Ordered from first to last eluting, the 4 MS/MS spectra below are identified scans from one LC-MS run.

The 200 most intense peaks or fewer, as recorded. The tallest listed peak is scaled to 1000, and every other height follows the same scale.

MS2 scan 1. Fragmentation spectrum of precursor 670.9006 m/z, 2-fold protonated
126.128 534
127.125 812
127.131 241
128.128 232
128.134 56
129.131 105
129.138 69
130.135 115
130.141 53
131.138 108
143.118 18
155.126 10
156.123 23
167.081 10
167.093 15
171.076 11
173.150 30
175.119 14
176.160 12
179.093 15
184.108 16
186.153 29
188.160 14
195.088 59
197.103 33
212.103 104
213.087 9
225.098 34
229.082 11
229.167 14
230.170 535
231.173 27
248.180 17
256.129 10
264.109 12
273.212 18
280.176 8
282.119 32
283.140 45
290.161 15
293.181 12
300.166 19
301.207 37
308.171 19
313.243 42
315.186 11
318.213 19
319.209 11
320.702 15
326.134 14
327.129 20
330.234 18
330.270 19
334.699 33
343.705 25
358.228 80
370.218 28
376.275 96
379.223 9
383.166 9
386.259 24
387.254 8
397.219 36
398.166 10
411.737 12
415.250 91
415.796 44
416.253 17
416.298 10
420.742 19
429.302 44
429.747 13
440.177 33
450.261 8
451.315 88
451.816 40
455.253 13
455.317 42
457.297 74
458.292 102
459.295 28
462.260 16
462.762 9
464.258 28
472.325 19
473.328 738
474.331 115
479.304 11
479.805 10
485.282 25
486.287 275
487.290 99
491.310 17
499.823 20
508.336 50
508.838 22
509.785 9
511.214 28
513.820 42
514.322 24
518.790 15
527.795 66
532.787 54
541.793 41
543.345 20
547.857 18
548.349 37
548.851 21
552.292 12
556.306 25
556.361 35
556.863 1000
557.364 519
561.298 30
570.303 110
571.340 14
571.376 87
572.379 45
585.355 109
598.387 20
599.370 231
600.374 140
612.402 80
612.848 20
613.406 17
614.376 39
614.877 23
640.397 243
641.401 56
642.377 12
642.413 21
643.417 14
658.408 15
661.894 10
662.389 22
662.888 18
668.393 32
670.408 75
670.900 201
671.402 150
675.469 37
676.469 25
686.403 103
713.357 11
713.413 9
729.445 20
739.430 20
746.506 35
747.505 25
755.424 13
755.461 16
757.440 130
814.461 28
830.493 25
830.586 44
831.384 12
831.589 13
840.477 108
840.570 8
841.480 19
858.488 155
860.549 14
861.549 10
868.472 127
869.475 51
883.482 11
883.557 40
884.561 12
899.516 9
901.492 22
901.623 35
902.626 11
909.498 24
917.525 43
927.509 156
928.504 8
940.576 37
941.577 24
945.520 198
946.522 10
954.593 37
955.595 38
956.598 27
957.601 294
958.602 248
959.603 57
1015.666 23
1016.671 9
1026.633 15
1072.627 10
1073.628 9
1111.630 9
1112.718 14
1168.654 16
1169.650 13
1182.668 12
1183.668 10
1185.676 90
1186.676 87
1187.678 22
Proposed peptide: [+42.0106]-ADPNAK[+229.1629]PK[+229.1629]
Conf.: confident
Neutral mass: 1339.787 Da
Fragment assignments: 376.275 (y1), 473.328 (y2), 830.586 (y3), 901.623 (y4), 451.315 (y4^2), 1015.666 (y5), 508.336 (y5^2), 1112.718 (y6), 556.863 (y6^2), 614.376 (y7^2), 229.082 (b2), 326.134 (b3), 440.177 (b4), 511.214 (b5), 868.472 (b6), 455.317 (y2-18), 499.823 (y5-17^2), 548.349 (y6-17^2), 840.477 (a6), 661.894 (parent-18^2), 662.389 (parent-17^2), 670.900 (parent^2), 283.140 (int(PNA)), 327.129 (int(DPN)), 398.166 (int(DPNA)), 543.345 (int(NAK[+229.1629])), 640.397 (int(PNAK[+229.1629])), 230.170 (tag ion), 126.128 (reporter), 127.125 (reporter), 127.131 (reporter), 128.128 (reporter), 128.134 (reporter), 129.131 (reporter), 129.138 (reporter), 130.135 (reporter), 130.141 (reporter), 131.138 (reporter), 231.173 (tag ion 13C), 451.816 (y4^2 13C), 474.331 (y2 13C), 508.838 (y5^2 13C), 548.851 (y6-17^2 13C), 557.364 (y6^2 13C), 614.877 (y7^2 13C), 641.401 (int(PNAK[+229.1629]) 13C), 662.888 (parent-17^2 13C), 671.402 (parent^2 13C), 831.589 (y3 13C), 841.480 (a6 13C), 869.475 (b6 13C), 902.626 (y4 13C), 1016.671 (y5 13C)

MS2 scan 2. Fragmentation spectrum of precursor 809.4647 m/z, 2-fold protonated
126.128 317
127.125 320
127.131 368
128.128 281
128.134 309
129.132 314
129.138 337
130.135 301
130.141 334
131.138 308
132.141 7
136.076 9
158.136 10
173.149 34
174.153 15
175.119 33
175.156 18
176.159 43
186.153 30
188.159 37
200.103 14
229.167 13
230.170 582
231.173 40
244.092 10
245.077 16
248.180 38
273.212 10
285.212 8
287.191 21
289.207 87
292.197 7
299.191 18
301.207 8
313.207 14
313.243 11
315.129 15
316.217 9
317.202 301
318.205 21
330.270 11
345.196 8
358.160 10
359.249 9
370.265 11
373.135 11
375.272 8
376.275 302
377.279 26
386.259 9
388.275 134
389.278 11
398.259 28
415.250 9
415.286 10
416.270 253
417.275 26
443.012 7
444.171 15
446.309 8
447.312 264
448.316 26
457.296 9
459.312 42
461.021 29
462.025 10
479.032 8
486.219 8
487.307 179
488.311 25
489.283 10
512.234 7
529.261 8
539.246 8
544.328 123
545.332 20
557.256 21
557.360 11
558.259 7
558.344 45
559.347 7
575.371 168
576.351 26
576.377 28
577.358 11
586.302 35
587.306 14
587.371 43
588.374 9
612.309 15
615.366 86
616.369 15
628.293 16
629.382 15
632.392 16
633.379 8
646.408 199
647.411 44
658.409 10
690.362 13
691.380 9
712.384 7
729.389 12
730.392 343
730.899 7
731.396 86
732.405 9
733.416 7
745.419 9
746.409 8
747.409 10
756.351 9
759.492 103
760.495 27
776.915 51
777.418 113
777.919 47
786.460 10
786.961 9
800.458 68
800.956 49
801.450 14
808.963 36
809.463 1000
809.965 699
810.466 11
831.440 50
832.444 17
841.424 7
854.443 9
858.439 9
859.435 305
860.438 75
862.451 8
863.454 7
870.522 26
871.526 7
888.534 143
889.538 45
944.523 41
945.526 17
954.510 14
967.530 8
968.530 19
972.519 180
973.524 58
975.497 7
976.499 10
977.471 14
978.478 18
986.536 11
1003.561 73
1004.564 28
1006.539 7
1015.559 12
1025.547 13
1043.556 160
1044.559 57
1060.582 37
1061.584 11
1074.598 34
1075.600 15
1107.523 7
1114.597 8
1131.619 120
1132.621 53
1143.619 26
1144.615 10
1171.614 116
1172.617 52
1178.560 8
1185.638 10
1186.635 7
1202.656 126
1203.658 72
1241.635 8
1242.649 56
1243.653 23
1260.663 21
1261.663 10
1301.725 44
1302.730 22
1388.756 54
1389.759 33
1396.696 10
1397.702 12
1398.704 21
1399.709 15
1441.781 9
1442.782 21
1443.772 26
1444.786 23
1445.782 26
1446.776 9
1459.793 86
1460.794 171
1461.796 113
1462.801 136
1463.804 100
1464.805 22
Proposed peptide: [+229.1629]-SVAGADELAQAK[+229.1629]
Conf.: confident
Neutral mass: 1616.915 Da
Fragment assignments: 376.275 (y1), 447.312 (y2), 575.371 (y3), 646.408 (y4), 759.492 (y5), 888.534 (y6), 1003.561 (y7), 1074.598 (y8), 1131.619 (y9), 1202.656 (y10), 1301.725 (y11), 317.202 (b1), 416.270 (b2), 487.307 (b3), 544.328 (b4), 615.366 (b5), 730.392 (b6), 859.435 (b7), 972.519 (b8), 1043.556 (b9), 1171.614 (b10), 1242.649 (b11), 359.249 (y1-17), 557.360 (y3-18), 558.344 (y3-17), 629.382 (y4-17), 870.522 (y6-18), 986.536 (y7-17), 1114.597 (y9-17), 1185.638 (y10-17), 398.259 (b2-18), 712.384 (b6-18), 841.424 (b7-18), 954.510 (b8-18), 1025.547 (b9-18), 289.207 (a1), 388.275 (a2), 459.312 (a3), 587.371 (a5), 831.440 (a7), 944.523 (a8), 1015.559 (a9), 1143.619 (a10), 800.458 (parent-18^2), 809.463 (parent^2), 200.103 (int(AQ)), 244.092 (int(GAD)), 245.077 (int(DE)), 315.129 (int(AGAD)), 358.160 (int(DEL)), 373.135 (int(GADE)), 230.170 (tag ion), 126.128 (reporter), 127.125 (reporter), 127.131 (reporter), 128.128 (reporter), 128.134 (reporter), 129.132 (reporter), 129.138 (reporter), 130.135 (reporter), 130.141 (reporter), 131.138 (reporter), 132.141 (reporter 13C), 231.173 (tag ion 13C), 318.205 (b1 13C), 377.279 (y1 13C), 389.278 (a2 13C), 417.275 (b2 13C), 448.316 (y2 13C), 488.311 (b3 13C), 545.332 (b4 13C), 559.347 (y3-17 13C), 576.377 (y3 13C), 588.374 (a5 13C), 616.369 (b5 13C), 647.411 (y4 13C), 731.396 (b6 13C), 732.405 (b6 13C2), 760.495 (y5 13C), 800.956 (parent-18^2 13C), 801.450 (parent-18^2 13C2), 809.965 (parent^2 13C), 810.466 (parent^2 13C2), 832.444 (a7 13C), 860.438 (b7 13C), 871.526 (y6-18 13C), 889.538 (y6 13C), 945.526 (a8 13C), 973.524 (b8 13C), 1004.564 (y7 13C), 1044.559 (b9 13C), 1075.600 (y8 13C), 1132.621 (y9 13C), 1144.615 (a10 13C), 1172.617 (b10 13C), 1186.635 (y10-17 13C), 1203.658 (y10 13C), 1243.653 (b11 13C), 1302.730 (y11 13C)

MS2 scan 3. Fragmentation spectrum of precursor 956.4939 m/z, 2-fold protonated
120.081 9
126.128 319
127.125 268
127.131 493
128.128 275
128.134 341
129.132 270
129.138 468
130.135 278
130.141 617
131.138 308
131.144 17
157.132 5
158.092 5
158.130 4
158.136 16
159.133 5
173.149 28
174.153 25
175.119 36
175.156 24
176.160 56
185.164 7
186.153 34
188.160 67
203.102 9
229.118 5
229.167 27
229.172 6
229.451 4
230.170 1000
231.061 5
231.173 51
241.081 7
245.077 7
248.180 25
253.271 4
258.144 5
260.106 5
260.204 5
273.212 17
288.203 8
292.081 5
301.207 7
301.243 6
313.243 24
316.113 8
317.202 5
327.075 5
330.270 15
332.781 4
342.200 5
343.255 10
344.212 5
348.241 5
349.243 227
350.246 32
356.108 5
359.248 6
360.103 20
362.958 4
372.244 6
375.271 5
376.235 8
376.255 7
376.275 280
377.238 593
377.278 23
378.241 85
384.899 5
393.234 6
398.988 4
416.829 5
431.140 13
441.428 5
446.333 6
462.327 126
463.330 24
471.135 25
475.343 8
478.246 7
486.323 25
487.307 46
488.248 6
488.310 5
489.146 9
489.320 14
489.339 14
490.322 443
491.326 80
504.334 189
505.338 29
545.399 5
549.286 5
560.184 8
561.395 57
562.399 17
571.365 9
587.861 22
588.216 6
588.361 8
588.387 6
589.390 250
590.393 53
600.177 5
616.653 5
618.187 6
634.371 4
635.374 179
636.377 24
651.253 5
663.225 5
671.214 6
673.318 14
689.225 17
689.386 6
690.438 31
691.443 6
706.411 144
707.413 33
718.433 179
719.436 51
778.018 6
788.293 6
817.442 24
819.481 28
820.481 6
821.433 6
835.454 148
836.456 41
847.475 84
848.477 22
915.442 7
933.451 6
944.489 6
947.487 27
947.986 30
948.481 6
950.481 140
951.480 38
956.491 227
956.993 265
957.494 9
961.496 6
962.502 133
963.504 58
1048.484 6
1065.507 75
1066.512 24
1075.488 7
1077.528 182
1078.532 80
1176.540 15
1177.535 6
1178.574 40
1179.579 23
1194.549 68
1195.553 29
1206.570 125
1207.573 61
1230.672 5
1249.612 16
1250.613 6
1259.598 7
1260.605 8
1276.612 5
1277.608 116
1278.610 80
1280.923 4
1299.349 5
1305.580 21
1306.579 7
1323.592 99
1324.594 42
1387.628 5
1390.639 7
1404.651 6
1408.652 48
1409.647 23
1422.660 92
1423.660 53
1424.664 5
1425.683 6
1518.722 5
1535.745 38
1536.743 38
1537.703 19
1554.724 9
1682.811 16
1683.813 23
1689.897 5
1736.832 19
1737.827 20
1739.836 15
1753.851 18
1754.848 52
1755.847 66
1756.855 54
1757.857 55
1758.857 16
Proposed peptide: [+229.1629]-FIVEEDDEAMQK[+229.1629]
Conf.: confident
Neutral mass: 1910.973 Da
Fragment assignments: 376.275 (y1), 504.334 (y2), 635.374 (y3), 706.411 (y4), 835.454 (y5), 950.481 (y6), 1065.507 (y7), 1194.549 (y8), 1323.592 (y9), 1422.660 (y10), 1535.745 (y11), 377.238 (b1), 490.322 (b2), 589.390 (b3), 718.433 (b4), 847.475 (b5), 962.502 (b6), 1077.528 (b7), 1206.570 (b8), 1277.608 (b9), 1408.652 (b10), 359.248 (y1-17), 486.323 (y2-18), 487.307 (y2-17), 689.386 (y4-17), 817.442 (y5-18), 933.451 (y6-17), 1048.484 (y7-17), 1176.540 (y8-18), 1305.580 (y9-18), 1404.651 (y10-18), 944.489 (b6-18), 1259.598 (b9-18), 1390.639 (b10-18), 349.243 (a1), 462.327 (a2), 561.395 (a3), 690.438 (a4), 819.481 (a5), 1178.574 (a8), 1249.612 (a9), 947.487 (parent-18^2), 956.491 (parent^2), 229.118 (int(VE)), 231.061 (int(DD)), 245.077 (int(ED)), 260.106 (int(MQ)), 316.113 (int(DEA)), 342.200 (int(IVE)), 360.103 (int(EDD)), 431.140 (int(DDEA)), 489.146 (int(EEDD)), 120.081 (imm(F)), 230.170 (tag ion), 126.128 (reporter), 127.125 (reporter), 127.131 (reporter), 128.128 (reporter), 128.134 (reporter), 129.132 (reporter), 129.138 (reporter), 130.135 (reporter), 130.141 (reporter), 131.138 (reporter), 131.144 (reporter), 231.173 (tag ion 13C), 350.246 (a1 13C), 377.278 (y1 13C), 378.241 (b1 13C), 463.330 (a2 13C), 488.310 (y2-17 13C), 491.326 (b2 13C), 505.338 (y2 13C), 562.399 (a3 13C), 590.393 (b3 13C), 636.377 (y3 13C), 691.443 (a4 13C), 707.413 (y4 13C), 719.436 (b4 13C), 820.481 (a5 13C), 836.456 (y5 13C), 848.477 (b5 13C), 947.986 (parent-18^2 13C), 948.481 (parent-18^2 13C2), 951.480 (y6 13C), 956.993 (parent^2 13C), 957.494 (parent^2 13C2), 963.504 (b6 13C), 1066.512 (y7 13C), 1078.532 (b7 13C), 1177.535 (y8-18 13C), 1179.579 (a8 13C), 1195.553 (y8 13C), 1207.573 (b8 13C), 1250.613 (a9 13C), 1260.605 (b9-18 13C), 1278.610 (b9 13C), 1306.579 (y9-18 13C), 1324.594 (y9 13C), 1409.647 (b10 13C), 1423.660 (y10 13C), 1424.664 (y10 13C2), 1536.743 (y11 13C)

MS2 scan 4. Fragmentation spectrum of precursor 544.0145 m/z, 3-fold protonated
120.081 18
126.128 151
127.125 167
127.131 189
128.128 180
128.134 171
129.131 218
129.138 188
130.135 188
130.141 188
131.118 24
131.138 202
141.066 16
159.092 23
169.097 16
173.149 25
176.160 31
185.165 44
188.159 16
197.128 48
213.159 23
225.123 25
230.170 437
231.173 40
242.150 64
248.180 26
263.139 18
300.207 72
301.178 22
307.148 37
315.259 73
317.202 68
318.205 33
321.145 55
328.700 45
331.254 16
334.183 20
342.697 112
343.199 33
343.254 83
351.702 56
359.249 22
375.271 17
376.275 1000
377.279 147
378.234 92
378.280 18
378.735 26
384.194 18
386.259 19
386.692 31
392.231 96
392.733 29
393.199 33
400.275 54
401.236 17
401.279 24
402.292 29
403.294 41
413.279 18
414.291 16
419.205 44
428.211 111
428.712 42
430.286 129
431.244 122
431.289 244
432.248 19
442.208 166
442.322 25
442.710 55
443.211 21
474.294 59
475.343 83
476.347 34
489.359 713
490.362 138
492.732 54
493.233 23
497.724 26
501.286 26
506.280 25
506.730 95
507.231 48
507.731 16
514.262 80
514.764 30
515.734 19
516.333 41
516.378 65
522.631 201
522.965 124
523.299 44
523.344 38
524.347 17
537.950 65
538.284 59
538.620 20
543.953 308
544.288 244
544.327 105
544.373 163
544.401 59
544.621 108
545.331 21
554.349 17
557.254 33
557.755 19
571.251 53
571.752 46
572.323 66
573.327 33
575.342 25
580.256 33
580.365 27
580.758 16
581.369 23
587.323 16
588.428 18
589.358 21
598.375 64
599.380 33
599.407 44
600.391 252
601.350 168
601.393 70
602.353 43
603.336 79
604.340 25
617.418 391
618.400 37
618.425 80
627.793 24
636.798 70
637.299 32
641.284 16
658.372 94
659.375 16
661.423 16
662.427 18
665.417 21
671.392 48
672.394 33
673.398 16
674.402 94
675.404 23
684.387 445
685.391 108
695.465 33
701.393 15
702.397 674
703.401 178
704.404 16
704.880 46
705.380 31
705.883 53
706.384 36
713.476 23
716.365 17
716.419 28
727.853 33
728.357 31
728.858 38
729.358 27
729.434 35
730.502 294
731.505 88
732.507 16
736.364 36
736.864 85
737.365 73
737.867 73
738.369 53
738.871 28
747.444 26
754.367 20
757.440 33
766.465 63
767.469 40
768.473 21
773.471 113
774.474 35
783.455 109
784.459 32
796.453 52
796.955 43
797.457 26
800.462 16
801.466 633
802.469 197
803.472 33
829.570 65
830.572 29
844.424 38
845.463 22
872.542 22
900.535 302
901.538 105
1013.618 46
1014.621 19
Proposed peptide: [+229.1629]-SNLGTVVLQLK[+229.1629]
Conf.: confident
Neutral mass: 1629.022 Da
Fragment assignments: 376.275 (y1), 489.359 (y2), 617.418 (y3), 730.502 (y4), 829.570 (y5), 317.202 (b1), 431.244 (b2), 601.350 (b4), 702.397 (b5), 801.466 (b6), 900.535 (b7), 1013.618 (b8), 359.249 (y1-17), 599.407 (y3-18), 713.476 (y4-17), 684.387 (b5-18), 783.455 (b6-18), 516.333 (a3), 674.402 (a5), 773.471 (a6), 872.542 (a7), 185.165 (int(VL-28)), 213.159 (int(VL)), 242.150 (int(LQ)), 413.279 (int(TVVL)), 230.170 (tag ion), 126.128 (reporter), 127.125 (reporter), 127.131 (reporter), 128.128 (reporter), 128.134 (reporter), 129.131 (reporter), 129.138 (reporter), 130.135 (reporter), 130.141 (reporter), 131.138 (reporter), 231.173 (tag ion 13C), 318.205 (b1 13C), 377.279 (y1 13C), 378.280 (y1 13C2), 432.248 (b2 13C), 490.362 (y2 13C), 602.353 (b4 13C), 618.425 (y3 13C), 675.404 (a5 13C), 685.391 (b5-18 13C), 703.401 (b5 13C), 704.404 (b5 13C2), 731.505 (y4 13C), 732.507 (y4 13C2), 774.474 (a6 13C), 784.459 (b6-18 13C), 802.469 (b6 13C), 803.472 (b6 13C2), 830.572 (y5 13C), 901.538 (b7 13C), 1014.621 (b8 13C)

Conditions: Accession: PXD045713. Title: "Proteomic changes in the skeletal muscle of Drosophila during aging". Species: Drosophila melanogaster. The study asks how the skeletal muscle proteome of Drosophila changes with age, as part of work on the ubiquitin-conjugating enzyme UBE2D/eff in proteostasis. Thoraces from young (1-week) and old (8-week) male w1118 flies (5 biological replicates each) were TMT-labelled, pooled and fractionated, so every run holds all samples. Conditions of this sample: run type: fraction series; strain: w1118; material: thorax (skeletal muscle), male; mixed conditions: age 1 week and 8 weeks; fraction: 10. Proteins were proteolysed with trypsin. Mass spectrometer: Orbitrap Fusion. Fragmentation method: HCD.